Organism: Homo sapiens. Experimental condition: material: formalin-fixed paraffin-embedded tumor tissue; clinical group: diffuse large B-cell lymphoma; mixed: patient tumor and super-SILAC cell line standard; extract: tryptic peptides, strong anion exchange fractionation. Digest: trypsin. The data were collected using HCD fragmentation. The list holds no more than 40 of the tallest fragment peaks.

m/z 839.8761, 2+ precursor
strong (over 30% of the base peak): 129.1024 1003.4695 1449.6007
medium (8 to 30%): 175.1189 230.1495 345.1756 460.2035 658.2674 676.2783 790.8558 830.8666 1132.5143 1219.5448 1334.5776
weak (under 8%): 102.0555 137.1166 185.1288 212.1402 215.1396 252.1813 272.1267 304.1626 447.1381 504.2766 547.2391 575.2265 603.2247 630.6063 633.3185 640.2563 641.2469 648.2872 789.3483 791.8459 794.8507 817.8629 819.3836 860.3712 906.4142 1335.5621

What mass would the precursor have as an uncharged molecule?
Mass (neutral) 1677.738 Da, computed as (m/z − 1.00728) × 2.

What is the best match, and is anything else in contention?
1) TKDDSEPSGEETVER (prob. 0.99)

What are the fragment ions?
[(1003.4695, "y(9)"), (1449.6007, "y(13)"), (676.2783, "b(6)"), (230.1495, "b(2)"), (830.8666, "precursor-H2O(2+)"), (460.2035, "b(4)"), (1219.5448, "y(11)"), (1334.5776, "y(12)"), (175.1189, "y(1)"), (658.2674, "b(6)-H2O"), (1132.5143, "y(10)"), (345.1756, "b(3)"), (819.3836, "y(7)"), (906.4142, "y(8)"), (504.2766, "y(4)"), (547.2391, "b(5)"), (212.1402, "b(2)-H2O"), (789.3483, "y(14)(2+)"), (447.1381, "internal-DDSE"), (648.2872, "a(6)"), (633.3185, "y(5)"), (102.0555, "imm. E"), (860.3712, "b(8)"), (304.1626, "y(2)")]

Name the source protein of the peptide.
Inositol 1,4,5-triphosphate receptor associated 2 (IRAG2, Q12912), residues 440 to 454.

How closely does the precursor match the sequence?
The theoretical m/z is 839.8738, which gives an error of +2.8 ppm.

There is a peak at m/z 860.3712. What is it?
At m/z 860.3712 the ion is b(8), which denotes the first 8 residues (TKDDSEPS), charge 1+.

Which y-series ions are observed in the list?
y1, y2, y4, y5, y7, y8, y9, y10, y11, y12, y13 and y14.